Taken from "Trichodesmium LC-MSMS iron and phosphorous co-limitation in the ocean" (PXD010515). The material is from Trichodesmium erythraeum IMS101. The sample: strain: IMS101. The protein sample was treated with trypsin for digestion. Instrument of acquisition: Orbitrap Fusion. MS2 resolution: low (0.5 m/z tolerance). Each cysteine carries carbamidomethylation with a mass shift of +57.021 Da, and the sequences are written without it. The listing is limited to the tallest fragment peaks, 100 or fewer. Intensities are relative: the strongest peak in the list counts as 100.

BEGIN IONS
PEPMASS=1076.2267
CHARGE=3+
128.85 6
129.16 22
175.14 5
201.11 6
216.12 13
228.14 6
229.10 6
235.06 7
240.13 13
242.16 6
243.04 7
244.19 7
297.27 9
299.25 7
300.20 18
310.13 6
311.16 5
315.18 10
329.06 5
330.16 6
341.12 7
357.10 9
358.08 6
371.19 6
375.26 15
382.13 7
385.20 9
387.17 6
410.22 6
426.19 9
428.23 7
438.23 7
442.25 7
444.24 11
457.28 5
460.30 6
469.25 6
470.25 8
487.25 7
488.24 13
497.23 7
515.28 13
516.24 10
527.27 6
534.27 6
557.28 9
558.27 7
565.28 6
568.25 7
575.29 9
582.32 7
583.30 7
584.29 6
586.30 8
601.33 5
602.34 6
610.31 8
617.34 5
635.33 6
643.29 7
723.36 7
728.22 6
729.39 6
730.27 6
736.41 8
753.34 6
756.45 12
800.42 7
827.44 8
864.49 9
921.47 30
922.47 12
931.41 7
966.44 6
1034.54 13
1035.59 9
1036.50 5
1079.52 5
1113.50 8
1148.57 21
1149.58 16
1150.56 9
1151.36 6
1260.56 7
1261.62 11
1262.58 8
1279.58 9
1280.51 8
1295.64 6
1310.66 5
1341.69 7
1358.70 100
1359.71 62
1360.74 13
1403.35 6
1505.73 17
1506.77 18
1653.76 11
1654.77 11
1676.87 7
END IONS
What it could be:
* SKVEAAGIQTGAFLAEPFDHLINELAEKDI - 0.99
Modified residues: none
Elemental formula: C145H228N36O47
Share of listed intensity explained: 24%
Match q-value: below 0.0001
Source protein: Allophycocyanin, beta subunit (Tery_3835, Q10XZ6)
Position in protein: 140-169
Observed mass: 3225.658 Da
Stretches of unproven order: S1-K2, Q9-A12, L14-E16, P17-I22, N23-L25, A26-E27, K28-I30
Peak identities: 375.26: y3 +KDI; 575.29: y5 +AE; 931.41: y8 +NEL; 1653.76: y14; 1506.77: y28^2; 216.12: b2 +SK; 315.18: b3 +V; 444.24: b4 +E; 515.28: b5 +A; 586.30: b6 +A; 643.29: b7 +G; 756.45: b8 +I; 1113.50: b12; 1260.56: b13 +F; 1148.57: b22^2; 800.42: y7-NH3; 297.27: b3-H2O; 426.19: b4-H2O; 497.23: b5-H2O; 568.25: b6-H2O; 557.28: y5-H2O or b12^2; 1261.62: b24-NH3^2 or b24-H2O^2; 1654.77: y14 13C